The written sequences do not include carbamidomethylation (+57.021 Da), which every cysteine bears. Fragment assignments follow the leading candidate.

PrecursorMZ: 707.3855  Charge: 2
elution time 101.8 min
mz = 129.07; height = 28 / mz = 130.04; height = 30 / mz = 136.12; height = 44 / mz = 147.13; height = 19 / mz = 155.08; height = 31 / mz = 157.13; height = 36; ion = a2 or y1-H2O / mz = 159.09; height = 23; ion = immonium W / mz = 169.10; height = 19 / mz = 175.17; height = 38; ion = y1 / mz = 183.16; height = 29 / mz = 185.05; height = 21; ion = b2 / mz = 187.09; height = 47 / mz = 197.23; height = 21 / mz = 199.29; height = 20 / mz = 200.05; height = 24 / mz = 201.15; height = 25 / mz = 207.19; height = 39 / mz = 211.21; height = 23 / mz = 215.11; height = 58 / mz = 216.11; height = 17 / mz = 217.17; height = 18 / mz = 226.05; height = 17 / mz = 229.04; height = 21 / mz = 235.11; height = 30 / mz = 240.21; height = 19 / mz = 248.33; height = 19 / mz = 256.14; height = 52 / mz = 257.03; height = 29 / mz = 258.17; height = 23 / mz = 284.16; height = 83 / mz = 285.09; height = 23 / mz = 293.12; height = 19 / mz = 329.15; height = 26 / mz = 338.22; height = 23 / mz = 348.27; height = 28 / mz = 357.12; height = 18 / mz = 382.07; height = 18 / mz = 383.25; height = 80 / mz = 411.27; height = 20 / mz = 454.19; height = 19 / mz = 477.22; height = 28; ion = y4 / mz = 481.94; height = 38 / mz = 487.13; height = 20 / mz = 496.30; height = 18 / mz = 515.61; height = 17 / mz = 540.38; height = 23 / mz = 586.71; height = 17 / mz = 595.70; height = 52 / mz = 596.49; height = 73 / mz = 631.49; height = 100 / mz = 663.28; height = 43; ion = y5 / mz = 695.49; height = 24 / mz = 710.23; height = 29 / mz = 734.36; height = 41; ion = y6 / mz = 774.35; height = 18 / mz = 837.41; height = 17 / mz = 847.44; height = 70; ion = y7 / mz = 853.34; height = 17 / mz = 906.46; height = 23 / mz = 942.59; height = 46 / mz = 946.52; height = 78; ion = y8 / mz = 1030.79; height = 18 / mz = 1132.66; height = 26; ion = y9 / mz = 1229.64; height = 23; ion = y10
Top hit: AIPWVLAWSQSR
Probability correct: 99%
Next best: none close
Theoretical neutral mass: 1412.7565 Da
Explained intensity: 21%
Cleavages seen: 8 of 11
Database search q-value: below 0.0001
Measured neutral mass: 1412.756 Da

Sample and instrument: Sample species: Mycolicibacterium smegmatis. The sample: material: whole cells; medium: Middlebrook 7H9; time: mid-exponential phase (OD600 0.8); genotype: wild type. The digesting enzyme was trypsin. The data come from Orbitrap Fusion. Fragments were measured at unit resolution, so match them within 0.5 m/z.